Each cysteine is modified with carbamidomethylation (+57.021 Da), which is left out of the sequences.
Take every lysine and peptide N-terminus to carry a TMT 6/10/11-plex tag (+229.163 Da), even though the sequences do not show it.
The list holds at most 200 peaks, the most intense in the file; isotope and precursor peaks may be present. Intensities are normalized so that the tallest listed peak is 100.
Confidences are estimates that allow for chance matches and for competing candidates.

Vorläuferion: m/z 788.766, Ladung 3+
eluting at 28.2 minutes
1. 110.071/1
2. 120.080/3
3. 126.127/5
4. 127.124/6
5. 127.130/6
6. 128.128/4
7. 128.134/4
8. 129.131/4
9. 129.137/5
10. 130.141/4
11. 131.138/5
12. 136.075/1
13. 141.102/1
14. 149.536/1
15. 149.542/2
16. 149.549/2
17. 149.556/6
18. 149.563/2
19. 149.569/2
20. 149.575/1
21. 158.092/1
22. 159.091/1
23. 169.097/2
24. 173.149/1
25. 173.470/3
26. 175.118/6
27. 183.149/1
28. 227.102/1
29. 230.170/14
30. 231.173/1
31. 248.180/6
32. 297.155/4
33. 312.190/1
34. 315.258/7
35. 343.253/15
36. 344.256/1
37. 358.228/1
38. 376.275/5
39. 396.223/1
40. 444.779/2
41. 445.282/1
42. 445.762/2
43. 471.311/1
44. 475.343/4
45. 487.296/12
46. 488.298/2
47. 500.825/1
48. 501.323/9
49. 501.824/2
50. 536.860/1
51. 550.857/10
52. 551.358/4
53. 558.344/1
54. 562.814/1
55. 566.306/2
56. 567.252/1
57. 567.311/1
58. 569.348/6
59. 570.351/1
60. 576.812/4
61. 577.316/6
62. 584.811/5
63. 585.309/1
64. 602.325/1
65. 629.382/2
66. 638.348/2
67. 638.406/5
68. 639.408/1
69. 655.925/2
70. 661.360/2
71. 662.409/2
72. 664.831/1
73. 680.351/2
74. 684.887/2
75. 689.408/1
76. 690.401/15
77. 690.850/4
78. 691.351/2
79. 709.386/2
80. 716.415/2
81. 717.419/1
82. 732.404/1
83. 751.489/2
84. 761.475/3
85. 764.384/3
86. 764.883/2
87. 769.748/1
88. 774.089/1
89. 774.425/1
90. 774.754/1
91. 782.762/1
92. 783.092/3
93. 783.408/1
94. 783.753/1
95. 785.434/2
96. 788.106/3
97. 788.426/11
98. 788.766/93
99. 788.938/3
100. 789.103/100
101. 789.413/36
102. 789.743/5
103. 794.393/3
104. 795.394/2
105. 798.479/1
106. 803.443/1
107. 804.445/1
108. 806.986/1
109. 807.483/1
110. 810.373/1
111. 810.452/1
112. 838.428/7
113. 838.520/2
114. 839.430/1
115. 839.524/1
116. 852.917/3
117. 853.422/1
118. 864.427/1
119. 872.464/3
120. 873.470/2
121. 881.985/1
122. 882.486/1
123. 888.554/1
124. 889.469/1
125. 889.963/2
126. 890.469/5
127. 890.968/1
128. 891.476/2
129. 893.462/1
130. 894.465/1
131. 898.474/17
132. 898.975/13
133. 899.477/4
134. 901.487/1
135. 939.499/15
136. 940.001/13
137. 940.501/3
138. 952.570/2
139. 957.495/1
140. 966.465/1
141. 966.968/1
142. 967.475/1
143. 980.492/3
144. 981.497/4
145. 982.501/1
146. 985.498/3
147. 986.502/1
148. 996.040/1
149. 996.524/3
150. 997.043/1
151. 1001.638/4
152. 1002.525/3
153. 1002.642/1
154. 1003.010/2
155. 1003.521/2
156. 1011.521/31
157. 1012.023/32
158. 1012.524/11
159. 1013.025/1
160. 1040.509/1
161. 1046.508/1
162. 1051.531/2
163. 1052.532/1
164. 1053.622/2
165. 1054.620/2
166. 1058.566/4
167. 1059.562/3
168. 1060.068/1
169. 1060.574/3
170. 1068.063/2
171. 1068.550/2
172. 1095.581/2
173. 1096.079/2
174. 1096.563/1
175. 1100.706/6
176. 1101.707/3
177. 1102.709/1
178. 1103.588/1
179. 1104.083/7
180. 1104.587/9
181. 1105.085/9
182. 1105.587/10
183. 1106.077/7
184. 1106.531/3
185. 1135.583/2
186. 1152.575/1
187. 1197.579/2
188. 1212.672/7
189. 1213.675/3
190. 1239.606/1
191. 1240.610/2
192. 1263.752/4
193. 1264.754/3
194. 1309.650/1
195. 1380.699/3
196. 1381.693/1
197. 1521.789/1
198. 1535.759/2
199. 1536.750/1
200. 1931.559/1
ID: LPEPGSGERPLTLWDIQAR (99%)
Modified residues: only the fixed ones
Monoisotopic mass: 2363.2800 Da
Explained intensity: 57%
Cleavages seen: 11 of 18
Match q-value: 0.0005
Neutral mass: 2363.276 Da
What each peak is:
126.127: reporter ion
127.124: reporter ion
127.130: reporter ion
128.128: reporter ion
128.134: reporter ion
129.131: reporter ion
129.137: reporter ion
130.141: reporter ion
131.138: reporter ion
158.092: y1-NH3
159.091: immonium W
175.118: y1
230.170: intact tag
231.173: intact tag+i
312.190: int(PLT)
315.258: a1
343.253: b1
344.256: b1+i
487.296: y4
488.298: y4+i
569.348: b3
570.351: b3+i
576.812: b9^2
577.316: b9^2+i
602.325: y5
684.887: y11^2
732.404: b12^2
782.762: precursor-H2O^3
783.092: precursor-NH3^3
788.766: precursor^3
789.103: precursor^3+i
810.452: b6
881.985: b14^2
882.486: b14^2+i
889.469: y16-H2O^2
889.963: y16-NH3^2
898.474: y16^2
898.975: y16^2+i
899.477: y16^2+2i
901.487: y7
939.499: b15^2
940.001: b15^2+i
940.501: b15^2+2i
985.498: y8-NH3
986.502: y8-NH3+i
996.040: b16^2
996.524: b8
1002.525: y8
1003.010: y18-NH3^2
1003.521: y8+i
1011.521: y18^2
1012.023: y18^2+i
1012.524: y18^2+2i
1013.025: y18^2+3i
1095.581: b18^2
1096.079: b18^2+i
1135.583: b9-NH3
1212.672: y10
1213.675: y10+i

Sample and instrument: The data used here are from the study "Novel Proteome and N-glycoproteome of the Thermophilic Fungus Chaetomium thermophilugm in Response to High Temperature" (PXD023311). The sample comes from Thermochaetoides thermophila. Recorded for this sample: strain: CGMCC 3.17990; material: mycelium; medium: CCM medium; time: 3 days growth; temperature: 30, 50 and 55 °C mixed in one TMT set; fraction: 11. Enzyme: trypsin. The peptide ions were fragmented by HCD; the mass spectrometer was Q Exactive Plus.